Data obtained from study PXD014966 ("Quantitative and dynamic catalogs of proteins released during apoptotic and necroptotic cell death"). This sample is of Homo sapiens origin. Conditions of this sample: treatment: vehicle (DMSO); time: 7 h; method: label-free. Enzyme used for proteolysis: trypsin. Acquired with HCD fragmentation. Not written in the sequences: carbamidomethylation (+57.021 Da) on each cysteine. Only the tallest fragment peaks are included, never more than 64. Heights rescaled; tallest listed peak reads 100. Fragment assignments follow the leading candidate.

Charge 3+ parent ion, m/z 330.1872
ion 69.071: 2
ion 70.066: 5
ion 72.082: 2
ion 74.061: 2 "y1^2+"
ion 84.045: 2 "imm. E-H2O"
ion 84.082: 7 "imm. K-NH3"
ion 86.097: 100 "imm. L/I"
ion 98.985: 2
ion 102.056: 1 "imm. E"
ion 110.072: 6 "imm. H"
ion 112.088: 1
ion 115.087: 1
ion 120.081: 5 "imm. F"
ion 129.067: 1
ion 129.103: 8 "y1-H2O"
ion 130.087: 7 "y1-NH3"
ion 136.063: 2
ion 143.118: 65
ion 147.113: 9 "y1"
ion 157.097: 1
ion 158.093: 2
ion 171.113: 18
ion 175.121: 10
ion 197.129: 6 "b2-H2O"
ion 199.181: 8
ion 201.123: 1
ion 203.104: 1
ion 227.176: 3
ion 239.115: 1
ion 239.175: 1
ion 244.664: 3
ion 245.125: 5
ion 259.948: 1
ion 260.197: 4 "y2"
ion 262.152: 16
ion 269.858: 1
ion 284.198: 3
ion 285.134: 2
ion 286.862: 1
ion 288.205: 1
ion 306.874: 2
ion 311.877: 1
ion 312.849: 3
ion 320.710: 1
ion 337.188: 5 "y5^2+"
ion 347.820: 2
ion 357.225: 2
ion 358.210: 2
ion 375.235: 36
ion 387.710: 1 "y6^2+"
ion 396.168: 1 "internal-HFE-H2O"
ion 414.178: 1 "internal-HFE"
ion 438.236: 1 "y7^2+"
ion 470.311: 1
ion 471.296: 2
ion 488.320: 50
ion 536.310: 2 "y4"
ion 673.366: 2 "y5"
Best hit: ITTHFELK
P(correct): 0.99
Runners-up: nothing close
Calculated monoisotopic mass: 987.5389 Da
Precursor error: +0.8 ppm
Share of listed intensity explained: 40%
Bond coverage: 6 of 7
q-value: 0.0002
Protein: GTP:AMP phosphotransferase AK3, mitochondrial (AK3, Q9UIJ7)
Protein positions: 27-34
Precursor neutral mass: 987.540 Da